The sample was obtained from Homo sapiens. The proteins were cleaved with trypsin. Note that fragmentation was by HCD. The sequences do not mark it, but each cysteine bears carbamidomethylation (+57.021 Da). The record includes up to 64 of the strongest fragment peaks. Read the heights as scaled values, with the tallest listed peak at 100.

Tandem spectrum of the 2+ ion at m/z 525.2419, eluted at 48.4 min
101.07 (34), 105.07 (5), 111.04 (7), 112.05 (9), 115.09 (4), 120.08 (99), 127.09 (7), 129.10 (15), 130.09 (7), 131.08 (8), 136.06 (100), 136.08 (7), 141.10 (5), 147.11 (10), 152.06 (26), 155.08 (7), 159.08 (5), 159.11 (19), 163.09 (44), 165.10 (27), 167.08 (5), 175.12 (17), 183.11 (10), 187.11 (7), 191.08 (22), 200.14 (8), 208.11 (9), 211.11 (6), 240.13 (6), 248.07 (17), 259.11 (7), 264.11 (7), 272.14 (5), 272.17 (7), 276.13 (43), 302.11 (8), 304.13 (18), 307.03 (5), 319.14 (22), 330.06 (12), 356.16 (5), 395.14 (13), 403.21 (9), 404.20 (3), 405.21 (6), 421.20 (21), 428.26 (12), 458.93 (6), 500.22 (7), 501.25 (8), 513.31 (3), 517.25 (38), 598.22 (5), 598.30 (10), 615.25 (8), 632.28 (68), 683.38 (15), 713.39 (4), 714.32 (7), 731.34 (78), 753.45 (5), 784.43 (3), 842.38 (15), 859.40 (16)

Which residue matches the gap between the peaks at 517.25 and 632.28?
Here the gap is 115.03, a match for aspartate (D) with its residue mass of 115.03.

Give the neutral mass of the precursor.
The m/z less the proton mass (1.00728), all multiplied by 2, is 1048.469 Da.

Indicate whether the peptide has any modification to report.
Yes; carbamylation on the N-terminus.

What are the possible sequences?
(carb)-FQVDNNNR, 0.99

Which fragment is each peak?
| m/z | ion |
|---|---|
| 120.08 | imm(F) |
| 731.34 | y6 |
| 632.28 | y5 |
| 163.09 | a1 |
| 517.25 | y4 |
| 101.07 | imm(Q) |
| 319.14 | b2 |
| 191.08 | b1 |
| 421.20 | y7-H2O++ |
| 175.12 | y1 |
| 859.40 | y7 |
| 842.38 | y7-NH3 |
| 403.21 | y3 |
| 302.11 | b2-NH3 |
| 615.25 | y5-NH3 |
| 500.22 | y4-NH3 |
| 714.32 | y6-NH3 |
| 272.14 | y2-NH3 |